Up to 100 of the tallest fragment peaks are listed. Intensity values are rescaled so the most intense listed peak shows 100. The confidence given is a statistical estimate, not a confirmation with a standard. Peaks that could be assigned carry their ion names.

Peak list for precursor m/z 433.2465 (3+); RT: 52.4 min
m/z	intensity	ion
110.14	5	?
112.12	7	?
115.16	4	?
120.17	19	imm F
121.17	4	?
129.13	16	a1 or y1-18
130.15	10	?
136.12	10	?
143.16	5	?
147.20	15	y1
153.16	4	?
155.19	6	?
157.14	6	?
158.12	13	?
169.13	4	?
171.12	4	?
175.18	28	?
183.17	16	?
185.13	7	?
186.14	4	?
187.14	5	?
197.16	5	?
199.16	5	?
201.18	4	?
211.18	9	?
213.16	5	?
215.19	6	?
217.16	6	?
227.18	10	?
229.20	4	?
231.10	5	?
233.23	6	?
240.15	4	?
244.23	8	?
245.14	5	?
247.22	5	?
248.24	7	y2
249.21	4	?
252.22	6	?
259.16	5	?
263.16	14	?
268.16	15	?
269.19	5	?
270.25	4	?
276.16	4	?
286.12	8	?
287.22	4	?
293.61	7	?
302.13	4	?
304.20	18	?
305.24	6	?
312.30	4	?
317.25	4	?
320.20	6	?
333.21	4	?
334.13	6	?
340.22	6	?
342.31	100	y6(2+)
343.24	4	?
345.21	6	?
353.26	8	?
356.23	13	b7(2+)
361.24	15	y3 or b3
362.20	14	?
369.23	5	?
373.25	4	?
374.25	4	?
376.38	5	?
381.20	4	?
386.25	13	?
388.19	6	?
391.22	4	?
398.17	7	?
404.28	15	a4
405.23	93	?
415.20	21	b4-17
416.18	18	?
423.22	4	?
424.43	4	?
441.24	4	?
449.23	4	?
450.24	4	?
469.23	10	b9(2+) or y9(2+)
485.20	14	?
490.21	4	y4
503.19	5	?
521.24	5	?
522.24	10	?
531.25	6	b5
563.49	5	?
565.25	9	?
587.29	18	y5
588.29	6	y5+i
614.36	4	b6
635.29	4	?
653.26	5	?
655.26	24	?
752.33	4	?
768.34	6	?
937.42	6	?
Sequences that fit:
1. RGFAVT[Dehydrated]PPELTK (prob. 85%)
PTMs: dehydration on T6; Elemental formula: C60H96N16O16; Precursor mass error: -1.0 ppm; Bonds covered: 6 of 11; Precursor neutral mass: 1296.718 Da; Residues whose order the peaks leave open: R1-V5, E9-L10

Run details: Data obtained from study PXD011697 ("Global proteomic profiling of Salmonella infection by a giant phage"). organism=Salmonella phage SPN3US. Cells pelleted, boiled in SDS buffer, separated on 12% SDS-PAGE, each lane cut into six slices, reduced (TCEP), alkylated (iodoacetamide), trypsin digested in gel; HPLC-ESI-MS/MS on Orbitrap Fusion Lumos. Sample conditions: material: cells; medium: M9CA medium with glucose. The enzyme used for digestion was trypsin. Instrument = Orbitrap Fusion Lumos. Fragments were measured at unit resolution, so match them within 0.5 m/z.